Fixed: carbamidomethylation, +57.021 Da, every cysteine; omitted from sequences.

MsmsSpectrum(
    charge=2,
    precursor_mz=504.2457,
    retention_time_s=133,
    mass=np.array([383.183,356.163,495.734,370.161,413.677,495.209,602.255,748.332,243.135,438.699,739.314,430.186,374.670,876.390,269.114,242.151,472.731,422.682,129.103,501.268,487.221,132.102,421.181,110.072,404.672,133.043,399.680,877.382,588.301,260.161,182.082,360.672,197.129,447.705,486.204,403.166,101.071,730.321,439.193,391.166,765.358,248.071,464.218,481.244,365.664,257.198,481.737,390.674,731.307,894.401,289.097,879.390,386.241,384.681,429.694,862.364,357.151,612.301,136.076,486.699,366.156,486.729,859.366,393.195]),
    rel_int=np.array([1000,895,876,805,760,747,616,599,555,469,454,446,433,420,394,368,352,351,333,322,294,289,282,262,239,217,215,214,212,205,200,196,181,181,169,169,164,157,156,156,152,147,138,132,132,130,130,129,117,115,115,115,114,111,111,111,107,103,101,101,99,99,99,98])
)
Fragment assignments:
- y1, 132.10
- y2, 260.16
- y7, 879.39
- b2, 257.20
- b3, 386.24
- b4, 501.27
- b5, 588.30
- b6, 748.33
- b6^2, 374.67
- b7, 876.39
- b7^2, 438.70
- y2-H2O, 242.15
- y2-NH3, 243.14
- y3-NH3, 403.17
- y7-NH3, 862.36
- b6-H2O, 730.32
- b6-NH3, 731.31
- b6-H2O^2, 365.66
- b6-NH3^2, 366.16
- b7-NH3, 859.37
- b7-H2O^2, 429.69
- b7-NH3^2, 430.19
- parent-NH3^2, 495.73
- imm(Q), 101.07
- imm(C(cam)), 133.04
Likeliest peptide: KKEDSCQL (0.99)
PTMs: only the fixed ones | Calculated mass: 1006.4753 Da | Explained intensity: 38% | Backbone bonds with an ion: 7 of 7 | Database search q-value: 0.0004 | Organism: Homo sapiens | Precursor neutral mass: 1006.477 Da | Order not fixed by the main ion series: none

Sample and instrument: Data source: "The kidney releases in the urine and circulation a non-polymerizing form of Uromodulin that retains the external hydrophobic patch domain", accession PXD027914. Origin (species): Homo sapiens. Recorded for this sample: method: Orbitrap Fusion Lumos, chymotrypsin digest, EThcD. The proteins were cleaved with chymotrypsin. Method used for fragmentation: HCD.